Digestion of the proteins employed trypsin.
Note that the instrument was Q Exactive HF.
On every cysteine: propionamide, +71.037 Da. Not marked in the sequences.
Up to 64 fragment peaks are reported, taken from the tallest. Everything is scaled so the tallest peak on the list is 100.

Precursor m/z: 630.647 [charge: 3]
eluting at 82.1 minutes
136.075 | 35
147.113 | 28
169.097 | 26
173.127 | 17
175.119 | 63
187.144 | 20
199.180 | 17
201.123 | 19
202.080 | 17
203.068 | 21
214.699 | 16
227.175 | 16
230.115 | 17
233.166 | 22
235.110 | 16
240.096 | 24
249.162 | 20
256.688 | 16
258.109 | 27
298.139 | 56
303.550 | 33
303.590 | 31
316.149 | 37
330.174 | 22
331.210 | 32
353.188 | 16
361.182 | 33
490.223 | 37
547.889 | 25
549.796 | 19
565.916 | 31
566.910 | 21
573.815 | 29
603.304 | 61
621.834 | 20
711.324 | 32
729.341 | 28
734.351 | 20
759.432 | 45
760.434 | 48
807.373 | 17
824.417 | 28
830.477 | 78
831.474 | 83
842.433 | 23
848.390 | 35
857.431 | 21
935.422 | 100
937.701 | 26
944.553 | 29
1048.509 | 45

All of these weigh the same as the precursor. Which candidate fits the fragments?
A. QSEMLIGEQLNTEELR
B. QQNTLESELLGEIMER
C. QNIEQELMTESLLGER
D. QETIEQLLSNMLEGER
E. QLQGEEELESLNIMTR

Which one? D, QETIEQLLSNMLEGER.

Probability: 0.99
Assignments: 175.119 -> y1 | 361.182 -> y3 | 490.223 -> y4 | 603.304 -> y5 | 734.351 -> y6 | 848.390 -> y7 | 935.422 -> y8 | 1048.509 -> y9 | 258.109 -> b2 | 729.341 -> b6 | 842.433 -> b7 | 240.096 -> b2-H2O | 711.324 -> b6-H2O | 824.417 -> b7-H2O | 230.115 -> a2
Probably co-isolated: DSLLASLLDGVR/2 at m/z 629.85, with 203.068 -> b2 | 316.149 -> b3 | 331.210 -> y3 | 759.432 -> y7 | 830.477 -> y8